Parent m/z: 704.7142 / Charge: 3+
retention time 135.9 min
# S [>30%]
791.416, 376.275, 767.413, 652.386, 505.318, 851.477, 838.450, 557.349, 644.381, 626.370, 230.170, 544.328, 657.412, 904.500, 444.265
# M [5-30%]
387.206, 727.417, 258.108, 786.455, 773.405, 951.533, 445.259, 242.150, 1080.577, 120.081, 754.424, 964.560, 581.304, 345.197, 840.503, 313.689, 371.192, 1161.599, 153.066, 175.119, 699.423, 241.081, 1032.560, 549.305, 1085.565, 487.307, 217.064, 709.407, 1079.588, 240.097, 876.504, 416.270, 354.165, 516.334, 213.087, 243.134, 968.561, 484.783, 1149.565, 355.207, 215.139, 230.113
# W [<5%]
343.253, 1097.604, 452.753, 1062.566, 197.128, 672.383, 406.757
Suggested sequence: (tmt)-DVLSM(ox)IQELADFEK(tmt)
Reliability: near certain
Molecular formula: C88[13C]8H156N18[15N]2O30S
Calculated monoisotopic mass: 2111.1226 Da
Mass error: -0.9 ppm
Intensity explained: 70%
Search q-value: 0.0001
Taxon: Drosophila melanogaster
Precursor neutral mass: 2111.121 Da
Residues the ladder does not order: none
Fragment annotation:
| m/z | ion |
|---|---|
| 376.275 | y1 |
| 505.318 | y2 |
| 652.386 | y3 |
| 767.413 | y4 |
| 838.450 | y5 |
| 951.533 | y6 |
| 1080.577 | y7 |
| 345.197 | b1 |
| 444.265 | b2 |
| 557.349 | b3 |
| 644.381 | b4 |
| 791.416 | b5 |
| 904.500 | b6 |
| 1032.560 | b7 |
| 1161.599 | b8 |
| 487.307 | y2-H2O |
| 1062.566 | y7-H2O |
| 626.370 | b4-H2O |
| 727.417 | b5-CH4SO |
| 773.405 | b5-H2O |
| 840.503 | b6-CH4SO |
| 968.561 | b7-CH4SO |
| 1097.604 | b8-CH4SO |
| 416.270 | a2 |
| 876.504 | a6 |
| 215.139 | int. EL-CO |
| 230.113 | int. QE-CO |
| 240.097 | int. QE-H2O |
| 242.150 | int. IQ |
| 243.134 | int. EL |
| 258.108 | int. QE |
| 371.192 | int. IQE |
| 120.081 | immonium F |
| 230.170 | tag ion |
Likely interfering peptide: (tmt)-NTVLEM(ox)TDLPTFAFLR [z=3] - y1 175.119, b2 445.259, b3 544.328, b4 657.412, y6 754.424, b5 786.455, y7 851.477, y8 964.560, y9 1079.588, b8 1149.565

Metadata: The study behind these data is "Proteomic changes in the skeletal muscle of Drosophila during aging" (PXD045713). Taxon: Drosophila melanogaster. Conditions of this sample: run type: fraction series; strain: w1118; material: thorax (skeletal muscle), male; mixed conditions: age 1 week and 8 weeks; fraction: 6. Digestion: trypsin. The instrument in this experiment was Orbitrap Fusion; ions were fragmented by HCD.